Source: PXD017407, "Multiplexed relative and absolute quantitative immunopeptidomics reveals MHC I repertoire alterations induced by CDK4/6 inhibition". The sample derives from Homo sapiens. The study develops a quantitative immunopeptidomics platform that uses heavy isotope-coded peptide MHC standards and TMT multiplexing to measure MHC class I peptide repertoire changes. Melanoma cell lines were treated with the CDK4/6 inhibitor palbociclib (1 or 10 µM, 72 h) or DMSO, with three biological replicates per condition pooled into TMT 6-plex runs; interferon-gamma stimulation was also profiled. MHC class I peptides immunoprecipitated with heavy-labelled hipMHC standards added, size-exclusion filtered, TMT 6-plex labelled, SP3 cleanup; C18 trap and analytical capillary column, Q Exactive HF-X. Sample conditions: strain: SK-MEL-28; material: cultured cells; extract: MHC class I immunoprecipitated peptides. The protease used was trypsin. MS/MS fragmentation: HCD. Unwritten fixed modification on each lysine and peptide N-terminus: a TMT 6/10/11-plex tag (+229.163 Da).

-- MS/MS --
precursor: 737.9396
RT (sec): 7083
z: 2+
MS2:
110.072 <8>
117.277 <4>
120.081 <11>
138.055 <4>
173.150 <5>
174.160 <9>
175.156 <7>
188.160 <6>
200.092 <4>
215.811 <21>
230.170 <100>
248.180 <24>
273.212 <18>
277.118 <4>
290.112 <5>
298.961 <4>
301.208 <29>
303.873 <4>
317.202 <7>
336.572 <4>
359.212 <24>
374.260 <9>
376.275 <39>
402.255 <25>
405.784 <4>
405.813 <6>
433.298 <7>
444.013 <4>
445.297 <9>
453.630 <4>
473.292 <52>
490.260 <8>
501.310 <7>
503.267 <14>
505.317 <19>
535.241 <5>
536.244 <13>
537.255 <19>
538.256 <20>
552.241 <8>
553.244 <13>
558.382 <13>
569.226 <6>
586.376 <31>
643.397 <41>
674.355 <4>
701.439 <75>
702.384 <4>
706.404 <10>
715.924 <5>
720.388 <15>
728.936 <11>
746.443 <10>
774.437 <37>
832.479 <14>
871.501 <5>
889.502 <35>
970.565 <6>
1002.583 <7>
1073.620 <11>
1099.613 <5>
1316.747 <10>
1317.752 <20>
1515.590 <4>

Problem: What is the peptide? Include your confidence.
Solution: ATAIGMPVEK, probability 0.99

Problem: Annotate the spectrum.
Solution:
mz,ion
230.170,whole tag
273.212,a1
301.208,b1
374.260,a2
376.275,y1
402.255,b2
445.297,a3
473.292,b3
505.317,y2
558.382,a4
586.376,b4
643.397,b5
701.439,y4
728.936,prec-H2O++
746.443,a6
774.437,b6
832.479,y5
889.502,y6
970.565,b8
1002.583,y7
1073.620,y8

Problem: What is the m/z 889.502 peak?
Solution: The peak at m/z 889.502 is the ion y6, which here means the last 6 residues (GMPVEK), charge 1+.

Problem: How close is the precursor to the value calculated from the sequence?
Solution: With a calculated m/z of 737.9388, the error comes to +1.1 ppm.

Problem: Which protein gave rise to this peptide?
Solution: Major facilitator superfamily domain-containing protein 10 (MFSD10, Q14728), residues 72 to 81.

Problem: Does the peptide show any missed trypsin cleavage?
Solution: None were missed.